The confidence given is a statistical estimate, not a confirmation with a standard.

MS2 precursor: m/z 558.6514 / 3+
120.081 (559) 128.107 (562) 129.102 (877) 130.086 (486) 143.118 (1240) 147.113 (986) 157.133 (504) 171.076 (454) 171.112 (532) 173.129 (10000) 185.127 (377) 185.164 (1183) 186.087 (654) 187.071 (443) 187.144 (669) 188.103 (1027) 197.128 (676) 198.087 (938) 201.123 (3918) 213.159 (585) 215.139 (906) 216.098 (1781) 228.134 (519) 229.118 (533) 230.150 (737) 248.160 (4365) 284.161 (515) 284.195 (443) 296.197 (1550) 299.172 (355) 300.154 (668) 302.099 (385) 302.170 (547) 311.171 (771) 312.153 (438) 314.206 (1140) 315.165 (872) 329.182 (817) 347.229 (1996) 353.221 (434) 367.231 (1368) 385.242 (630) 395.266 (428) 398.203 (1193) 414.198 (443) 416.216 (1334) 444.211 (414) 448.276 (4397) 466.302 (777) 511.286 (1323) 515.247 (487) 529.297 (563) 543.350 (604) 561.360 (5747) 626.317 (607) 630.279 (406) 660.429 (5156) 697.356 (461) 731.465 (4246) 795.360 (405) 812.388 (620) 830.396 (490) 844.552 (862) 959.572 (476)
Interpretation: SINTLNADLAVITVTK picked at isotope +1
Assignment confidence: probable
Other candidates: none
Modifications: none
Molecular formula: C73H129N19O25
Calculated monoisotopic mass: 1671.9407 Da
Explained intensity: 90%
Bond coverage: 13 of 15
Precursor neutral mass: 1672.932 Da (M+1 peak)
Explained peaks: y1-H2O at 129.102, y1-NH3 at 130.086, int AV-CO at 143.118, y1 at 147.113, int LA-CO at 157.133, int AV at 171.112, a2 at 173.129, int LA at 185.127, int VI-CO at 185.164, int NA at 186.087, int AD at 187.071, int TL-CO at 187.144, int NT-CO at 188.103, int TL-H2O at 197.128, int NT-H2O at 198.087, b2 at 201.123, int VI at 213.159, int TL at 215.139, int NT at 216.098, int IN at 228.134, int DL at 229.118, y2-H2O at 230.150, y2 at 248.160, int TVT-H2O at 284.161, int LAV at 284.195, int VIT-H2O at 296.197, int LNA at 299.172, int ADL at 300.154, int TVT at 302.170, int INT-H2O at 311.171, int VIT at 314.206, b3 at 315.165, int INT at 329.182, y3 at 347.229, int AVIT at 385.242, b4-H2O at 398.203, int LNAD at 414.198, b4 at 416.216, y4 at 448.276, b5-H2O at 511.286, b5 at 529.297, y5-H2O at 543.350, y5 at 561.360, b6-NH3 at 626.317, y6 at 660.429, b7-NH3 at 697.356, y7 at 731.465, y8 at 844.552, y9 at 959.572

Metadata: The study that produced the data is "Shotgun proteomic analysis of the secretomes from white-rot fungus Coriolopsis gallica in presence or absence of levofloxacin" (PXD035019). The origin of the sample is Coriolopsis gallica. Conditions of this sample: strain: CLBE55 (BRFM 3473); material: culture supernatant (secretome); medium: M7 medium with 300 µM CuSO4. Proteolysis: trypsin. MS used: Q Exactive HF.